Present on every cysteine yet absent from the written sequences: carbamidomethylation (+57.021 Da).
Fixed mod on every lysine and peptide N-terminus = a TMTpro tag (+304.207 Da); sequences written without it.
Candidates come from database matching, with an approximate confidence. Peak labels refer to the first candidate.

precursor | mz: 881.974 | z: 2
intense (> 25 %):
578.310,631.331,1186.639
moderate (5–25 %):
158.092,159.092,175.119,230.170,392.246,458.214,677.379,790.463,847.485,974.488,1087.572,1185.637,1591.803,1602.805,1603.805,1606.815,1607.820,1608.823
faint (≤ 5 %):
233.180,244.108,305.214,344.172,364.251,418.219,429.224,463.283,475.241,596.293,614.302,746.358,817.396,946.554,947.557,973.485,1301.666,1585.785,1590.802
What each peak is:
- y1-17, 158.09
- imm. W, 159.09
- y1, 175.12
- internal GW, 244.11
- intact tag, 305.21
- y2-17, 344.17
- a1, 364.25
- b1, 392.25
- y3, 418.22
- y4-17, 458.21
- b2, 463.28
- y4, 475.24
- b3, 578.31
- y6-17, 614.30
- y6, 631.33
- b4, 677.38
- y7, 746.36
- b5, 790.46
- y8, 817.40
- b6, 847.49
- b7, 946.55
- b7 M+1, 947.56
- y10, 973.49
- y12, 1185.64
First choice: SADVLGVADGVGGWR (99%)
PTMs: only the fixed ones; Explained intensity: 66%; Backbone bonds with an ion: 12 of 14; Protein: Protein phosphatase (Pptc7, A6J1A7); Position in protein: 73-87; Residues whose order the peaks leave open: G10-V11, G13-W14

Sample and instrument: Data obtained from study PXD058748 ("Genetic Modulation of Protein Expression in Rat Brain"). Taxon: Rattus norvegicus. Digestion of the proteins employed trypsin. Instrument and fragmentation method: Orbitrap Fusion, HCD.